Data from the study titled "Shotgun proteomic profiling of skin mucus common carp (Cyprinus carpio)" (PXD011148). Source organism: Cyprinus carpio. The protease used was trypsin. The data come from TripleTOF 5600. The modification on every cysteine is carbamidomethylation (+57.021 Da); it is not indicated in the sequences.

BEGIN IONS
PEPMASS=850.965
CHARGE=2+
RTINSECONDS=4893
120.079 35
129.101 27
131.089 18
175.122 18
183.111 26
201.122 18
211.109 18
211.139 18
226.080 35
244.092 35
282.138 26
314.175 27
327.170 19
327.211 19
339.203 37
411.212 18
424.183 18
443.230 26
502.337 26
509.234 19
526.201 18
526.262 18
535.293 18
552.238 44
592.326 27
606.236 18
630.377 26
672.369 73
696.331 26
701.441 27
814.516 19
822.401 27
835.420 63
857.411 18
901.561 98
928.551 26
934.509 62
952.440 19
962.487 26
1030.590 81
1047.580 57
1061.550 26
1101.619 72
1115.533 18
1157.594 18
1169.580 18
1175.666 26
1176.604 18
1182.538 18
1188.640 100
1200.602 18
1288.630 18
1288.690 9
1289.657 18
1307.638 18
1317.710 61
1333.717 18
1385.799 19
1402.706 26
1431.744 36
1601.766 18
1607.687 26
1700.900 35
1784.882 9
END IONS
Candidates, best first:
#1 VGINESAESIAQLLTR	0.99
Mods: none; Chemical formula: C72H125N21O26; Theoretical neutral mass: 1699.9105 Da; Bonds covered: 10 of 15; Observed mass: 1699.915 Da; Order not fixed by the main ion series: V1-I3, A11-Q12, L13-T15
Peak annotations: a_2 at 129.101, y_1 at 175.122, y_4 at 502.337, y_6 at 701.441, y_7 at 814.516, y_8 at 901.561, y_9 at 1030.590, y_10 at 1101.619, y_11 at 1188.640, y_12 at 1317.710, y_13 at 1431.744